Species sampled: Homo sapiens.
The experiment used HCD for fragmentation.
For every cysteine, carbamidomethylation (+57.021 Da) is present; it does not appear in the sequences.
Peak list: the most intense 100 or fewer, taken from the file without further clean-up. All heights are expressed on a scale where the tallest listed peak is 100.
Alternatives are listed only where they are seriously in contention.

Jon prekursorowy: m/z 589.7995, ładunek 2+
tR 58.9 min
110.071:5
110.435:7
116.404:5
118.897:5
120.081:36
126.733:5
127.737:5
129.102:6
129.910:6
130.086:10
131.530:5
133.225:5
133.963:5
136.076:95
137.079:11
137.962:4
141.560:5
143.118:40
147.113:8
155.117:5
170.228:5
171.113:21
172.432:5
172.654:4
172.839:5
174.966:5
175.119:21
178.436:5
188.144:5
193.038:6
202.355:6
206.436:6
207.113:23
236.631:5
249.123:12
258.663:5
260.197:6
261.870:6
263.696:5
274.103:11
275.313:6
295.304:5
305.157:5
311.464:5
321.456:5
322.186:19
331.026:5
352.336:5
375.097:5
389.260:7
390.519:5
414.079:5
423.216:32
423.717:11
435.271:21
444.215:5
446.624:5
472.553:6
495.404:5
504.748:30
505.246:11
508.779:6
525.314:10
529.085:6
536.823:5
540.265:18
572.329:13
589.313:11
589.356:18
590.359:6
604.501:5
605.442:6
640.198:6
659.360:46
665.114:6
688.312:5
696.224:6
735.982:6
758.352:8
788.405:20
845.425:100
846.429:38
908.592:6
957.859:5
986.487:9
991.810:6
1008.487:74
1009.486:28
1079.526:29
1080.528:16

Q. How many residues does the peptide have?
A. A total of 10 residues.

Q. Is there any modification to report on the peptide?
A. No reportable modification.

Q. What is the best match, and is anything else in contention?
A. VAYGESHLFR (99%)

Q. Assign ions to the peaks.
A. y(1) +R (175.119) | y(2) +F (322.186) | y(3) +L (435.271) | y(4) +H (572.329) | y(5) +S (659.360) | y(6) +E (788.405) | y(7) +G (845.425) | y(7)++ (423.216) | y(8) +Y (1008.487) | y(8)++ (504.748) | y(9) +A (1079.526) | y(9)++ (540.265) | b(2) +VA (171.113) | y(2)-NH3 (305.157) | a(2) (143.118) | internal GES (274.103) | H immonium (110.071) | F immonium (120.081) | Y immonium (136.076) | Y immonium M+1 (137.079) | y(7)++ M+1 (423.717) | y(8)++ M+1 (505.246) | y(7) M+1 (846.429) | y(8) M+1 (1009.486) | y(9) M+1 (1080.528)

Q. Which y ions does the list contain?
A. y1, y2, y3, y4, y5, y6, y7, y8 and y9.

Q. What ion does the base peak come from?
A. The ion y(7) accounts for m/z 845.425: the last 7 residues (GESHLFR), charge 1+.

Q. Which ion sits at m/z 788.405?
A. The identity of the m/z 788.405 peak is y(6): the last 6 residues (ESHLFR), charge 1+.